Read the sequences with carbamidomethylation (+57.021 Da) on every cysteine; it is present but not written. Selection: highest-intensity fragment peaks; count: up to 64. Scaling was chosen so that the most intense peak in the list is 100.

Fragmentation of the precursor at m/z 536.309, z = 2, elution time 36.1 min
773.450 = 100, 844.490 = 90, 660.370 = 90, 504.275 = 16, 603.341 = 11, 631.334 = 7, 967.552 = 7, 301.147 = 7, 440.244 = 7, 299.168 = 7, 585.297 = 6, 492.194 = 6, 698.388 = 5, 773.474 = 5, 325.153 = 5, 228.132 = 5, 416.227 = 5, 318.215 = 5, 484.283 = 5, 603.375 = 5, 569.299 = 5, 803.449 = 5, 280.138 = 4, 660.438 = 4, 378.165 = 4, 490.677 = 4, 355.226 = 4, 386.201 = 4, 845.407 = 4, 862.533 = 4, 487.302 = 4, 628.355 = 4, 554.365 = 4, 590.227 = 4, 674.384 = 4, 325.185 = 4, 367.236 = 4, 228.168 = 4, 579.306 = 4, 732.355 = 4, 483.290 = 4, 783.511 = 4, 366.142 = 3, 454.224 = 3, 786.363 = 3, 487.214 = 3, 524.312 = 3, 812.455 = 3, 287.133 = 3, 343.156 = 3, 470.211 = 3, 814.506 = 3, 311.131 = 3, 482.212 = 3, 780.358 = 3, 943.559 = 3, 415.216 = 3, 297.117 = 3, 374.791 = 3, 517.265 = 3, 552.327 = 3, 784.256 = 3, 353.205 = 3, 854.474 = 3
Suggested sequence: NLAIGVLSER
Conf.: secure, 99%
Formula: C46H82N14O15
Monoisotopic mass: 1070.6084 Da
Bonds covered: 5 of 9
Source protein: Glycosyltransferase family 1 protein (CCNA_03922, A0A0H3J1H3)
Neutral mass: 1070.603 Da
Order taken from the database: N1-L2, L7-R10
Ion assignments: y7 at 773.450, y8 at 844.490, y6 at 660.370, y4 at 504.275, y5 at 603.341, b3 at 299.168, b2 at 228.132, y2-NH3 at 287.133

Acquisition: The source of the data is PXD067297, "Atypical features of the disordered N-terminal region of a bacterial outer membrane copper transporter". Organism(s): Caulobacter vibrioides NA1000. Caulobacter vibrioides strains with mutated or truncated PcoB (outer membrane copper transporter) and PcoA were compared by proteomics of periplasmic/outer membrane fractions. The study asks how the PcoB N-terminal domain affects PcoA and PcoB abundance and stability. Sample details: strain: NA1000; medium: PYE. The digesting enzyme was trypsin. The experiment used timsTOF Pro as its mass spectrometer.